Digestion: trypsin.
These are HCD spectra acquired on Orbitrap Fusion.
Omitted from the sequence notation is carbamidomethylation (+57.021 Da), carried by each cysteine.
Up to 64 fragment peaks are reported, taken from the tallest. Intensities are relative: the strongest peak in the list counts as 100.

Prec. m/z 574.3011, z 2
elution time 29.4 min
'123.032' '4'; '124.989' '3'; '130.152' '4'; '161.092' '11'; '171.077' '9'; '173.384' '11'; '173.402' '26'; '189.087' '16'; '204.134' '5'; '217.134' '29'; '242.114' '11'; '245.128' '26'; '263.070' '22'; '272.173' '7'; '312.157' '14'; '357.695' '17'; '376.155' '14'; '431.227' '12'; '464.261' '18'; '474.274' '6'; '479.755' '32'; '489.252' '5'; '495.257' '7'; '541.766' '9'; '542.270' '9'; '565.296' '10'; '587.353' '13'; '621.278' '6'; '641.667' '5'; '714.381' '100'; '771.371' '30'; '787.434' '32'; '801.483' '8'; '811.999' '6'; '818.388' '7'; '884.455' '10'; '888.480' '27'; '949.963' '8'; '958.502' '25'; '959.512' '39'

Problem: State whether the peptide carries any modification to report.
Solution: None.

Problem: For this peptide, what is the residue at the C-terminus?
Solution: Arginine (R).

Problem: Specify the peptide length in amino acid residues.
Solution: Peptide length = 11 residues.

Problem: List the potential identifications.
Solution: TSATAELDALR 0.99

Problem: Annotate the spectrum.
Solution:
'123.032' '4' ?; '124.989' '3' ?; '130.152' '4' ?; '161.092' '11' a2; '171.077' '9' b2-H2O; '173.384' '11' ?; '173.402' '26' ?; '189.087' '16' b2; '204.134' '5' ?; '217.134' '29' ?; '242.114' '11' b3-H2O; '245.128' '26' ?; '263.070' '22' ?; '272.173' '7' ?; '312.157' '14' ?; '357.695' '17' ?; '376.155' '14' ?; '431.227' '12' ?; '464.261' '18' ?; '474.274' '6' y4; '479.755' '32' ?; '489.252' '5' ?; '495.257' '7' ?; '541.766' '9' ?; '542.270' '9' ?; '565.296' '10' p-H2O++; '587.353' '13' y5; '621.278' '6' ?; '641.667' '5' ?; '714.381' '100' ?; '771.371' '30' ?; '787.434' '32' y7; '801.483' '8' ?; '811.999' '6' ?; '818.388' '7' ?; '884.455' '10' ?; '888.480' '27' y8; '949.963' '8' ?; '958.502' '25' ?; '959.512' '39' y9

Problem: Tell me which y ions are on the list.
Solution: y4, y5, y7, y8 and y9.